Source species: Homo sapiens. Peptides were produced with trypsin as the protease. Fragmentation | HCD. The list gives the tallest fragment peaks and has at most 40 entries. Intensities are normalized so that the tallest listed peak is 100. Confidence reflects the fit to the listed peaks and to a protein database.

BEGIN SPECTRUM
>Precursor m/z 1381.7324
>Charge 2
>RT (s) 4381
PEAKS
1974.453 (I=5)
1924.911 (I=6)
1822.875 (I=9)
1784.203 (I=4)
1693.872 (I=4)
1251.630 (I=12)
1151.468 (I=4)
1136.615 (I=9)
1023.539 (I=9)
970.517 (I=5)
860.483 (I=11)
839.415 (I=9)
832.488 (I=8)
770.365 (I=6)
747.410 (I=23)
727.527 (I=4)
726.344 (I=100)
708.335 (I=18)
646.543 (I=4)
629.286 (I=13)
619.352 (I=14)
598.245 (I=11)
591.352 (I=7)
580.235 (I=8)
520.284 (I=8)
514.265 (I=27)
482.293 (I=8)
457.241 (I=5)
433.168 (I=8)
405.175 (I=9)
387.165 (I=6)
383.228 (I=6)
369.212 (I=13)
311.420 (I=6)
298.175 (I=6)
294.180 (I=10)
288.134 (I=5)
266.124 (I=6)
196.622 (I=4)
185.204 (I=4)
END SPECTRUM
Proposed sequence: VPTAIHQLYLDSNKIETIPN[Deamidated]GYFK [90%]
Elemental formula: C128H196N30O38; Precursor error: +6.4 ppm; Cleavages seen: 13 of 23; Source protein: Prolargin (PRELP, P51888); Precursor neutral mass: 2761.450 Da
Assigned peaks: 726.344 [y6] | 514.265 [y4] | 747.410 [b7] | 619.352 [b6] | 629.286 [y5] | 369.212 [b4] | 860.483 [b8] | 294.180 [y2] | 839.415 [y7] | 1023.539 [b9] | 482.293 [b5] | 433.168 [PN[Deamidated]GY internal] | 520.284 [PTAIH internal] | 580.235 [PN[Deamidated]GYF internal] | 383.228 [PTAI internal] | 298.175 [b3] | 266.124 [HQ internal] | 457.241 [y3]